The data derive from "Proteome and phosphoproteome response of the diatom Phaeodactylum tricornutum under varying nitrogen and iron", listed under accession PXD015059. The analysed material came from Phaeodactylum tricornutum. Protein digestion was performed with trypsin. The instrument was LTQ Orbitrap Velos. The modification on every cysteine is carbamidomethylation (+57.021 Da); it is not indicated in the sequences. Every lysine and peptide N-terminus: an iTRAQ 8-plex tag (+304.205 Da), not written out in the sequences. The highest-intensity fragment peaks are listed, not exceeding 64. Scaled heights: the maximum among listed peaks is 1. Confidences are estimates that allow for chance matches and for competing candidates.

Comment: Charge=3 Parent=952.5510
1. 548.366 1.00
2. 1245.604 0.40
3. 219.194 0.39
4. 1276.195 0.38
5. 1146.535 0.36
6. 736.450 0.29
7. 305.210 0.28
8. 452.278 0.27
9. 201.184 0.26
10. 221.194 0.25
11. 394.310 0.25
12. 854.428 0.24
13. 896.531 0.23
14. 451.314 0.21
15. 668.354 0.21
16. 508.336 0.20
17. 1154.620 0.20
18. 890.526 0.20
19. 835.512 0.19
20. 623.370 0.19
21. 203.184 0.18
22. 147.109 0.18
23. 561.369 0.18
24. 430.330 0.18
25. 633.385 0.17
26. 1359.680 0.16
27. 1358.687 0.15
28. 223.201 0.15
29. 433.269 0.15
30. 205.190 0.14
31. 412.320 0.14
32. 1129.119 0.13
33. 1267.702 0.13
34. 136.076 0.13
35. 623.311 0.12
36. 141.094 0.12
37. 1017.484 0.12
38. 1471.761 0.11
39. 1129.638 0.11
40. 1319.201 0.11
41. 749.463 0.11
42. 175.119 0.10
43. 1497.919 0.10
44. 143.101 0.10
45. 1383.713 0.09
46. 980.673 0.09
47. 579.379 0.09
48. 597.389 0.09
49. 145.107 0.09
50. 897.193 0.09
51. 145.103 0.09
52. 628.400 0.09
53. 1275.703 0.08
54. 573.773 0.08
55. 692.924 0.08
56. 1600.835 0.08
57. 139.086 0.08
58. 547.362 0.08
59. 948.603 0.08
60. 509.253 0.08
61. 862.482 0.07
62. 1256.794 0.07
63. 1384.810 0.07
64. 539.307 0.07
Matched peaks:
136.076 → imm(Y)
305.210 → tag ion
451.314 → y1+
452.278 → b1+
539.307 → b2+
548.366 → y2+
628.400 → y5++
668.354 → b3+
692.924 → y6++
749.463 → y7++
854.428 → b4+
980.673 → y3+
1017.484 → b5+
1146.535 → b6+
1154.620 → b13++
1245.604 → b7+
1358.687 → b8+
1359.680 → b8+ isotope
1471.761 → b9+
1497.919 → y7+
1600.835 → b10+
Possible peptides:
1) FSEWYEVILEFQKPK: 90%
PTMs: only the fixed ones | Molecular formula: C116[13C]21H207N28[15N]3O34 | Monoisotopic mass: 2854.6037 Da | Precursor mass error: +9.6 ppm | Matched intensity: 41% | Cleavages seen: 13 of 14 | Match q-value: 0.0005 | Protein match: Signal peptidase complex subunit 2 (PTTT1_LOCUS23744, A0A8J9S6Q0) | Taxon: Phaeodactylum tricornutum | Precursor neutral mass: 2854.631 Da